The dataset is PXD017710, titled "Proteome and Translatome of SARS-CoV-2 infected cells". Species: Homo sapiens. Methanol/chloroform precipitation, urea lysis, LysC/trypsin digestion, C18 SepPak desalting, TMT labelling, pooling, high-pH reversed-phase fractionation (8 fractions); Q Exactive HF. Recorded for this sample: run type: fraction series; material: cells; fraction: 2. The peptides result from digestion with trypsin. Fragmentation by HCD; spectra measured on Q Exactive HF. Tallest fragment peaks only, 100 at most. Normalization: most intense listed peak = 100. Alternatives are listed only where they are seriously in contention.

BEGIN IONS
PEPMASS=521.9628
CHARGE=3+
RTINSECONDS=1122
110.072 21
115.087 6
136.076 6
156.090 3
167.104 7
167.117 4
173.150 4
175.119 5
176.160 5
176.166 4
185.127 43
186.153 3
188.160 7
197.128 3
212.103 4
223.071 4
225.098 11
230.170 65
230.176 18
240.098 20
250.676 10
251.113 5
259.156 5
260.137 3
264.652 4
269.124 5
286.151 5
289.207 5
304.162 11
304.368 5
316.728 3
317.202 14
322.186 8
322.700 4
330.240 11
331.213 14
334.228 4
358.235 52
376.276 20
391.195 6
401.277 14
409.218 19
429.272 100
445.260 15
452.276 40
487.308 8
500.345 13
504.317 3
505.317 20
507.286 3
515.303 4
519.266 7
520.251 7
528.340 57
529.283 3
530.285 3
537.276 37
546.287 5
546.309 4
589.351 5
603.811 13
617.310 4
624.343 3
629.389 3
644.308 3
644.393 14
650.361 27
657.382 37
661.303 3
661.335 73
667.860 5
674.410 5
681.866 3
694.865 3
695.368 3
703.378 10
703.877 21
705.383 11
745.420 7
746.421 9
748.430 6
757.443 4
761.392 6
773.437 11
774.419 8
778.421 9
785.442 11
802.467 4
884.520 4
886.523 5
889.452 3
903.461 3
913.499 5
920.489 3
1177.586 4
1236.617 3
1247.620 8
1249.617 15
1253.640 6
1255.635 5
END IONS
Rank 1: [+229.1629]-SQTDIEREK[+229.1629]
Estimated probability: 99%
Alternatives: -
Mods: a TMT 6/10/11-plex tag on the N-terminus and a TMT 6/10/11-plex tag on K9
Formula: C60[13C]8H116N16[15N]2O23
Calculated monoisotopic mass: 1562.8670 Da
Precursor error: -0.3 ppm
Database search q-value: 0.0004
Species: Homo sapiens
Neutral mass: 1562.867 Da
Order not fixed by the main ion series: none
Fragment ions: 230.170 [intact tag], 289.207 [a1], 317.202 [b1], 322.700 [y3-NH3²⁺], 331.213 [y3²⁺], 376.276 [y1], 445.260 [b2], 452.276 [y5²⁺], 487.308 [y2-H2O], 505.317 [y2], 529.283 [b3-NH3], 530.285 [b7²⁺], 546.309 [b3], 624.343 [y8²⁺], 644.308 [b4-NH3], 644.393 [y3-NH3], 661.335 [b4], 746.421 [a5], 773.437 [y4-NH3], 774.419 [b5], 886.523 [y5-NH3], 903.461 [b6]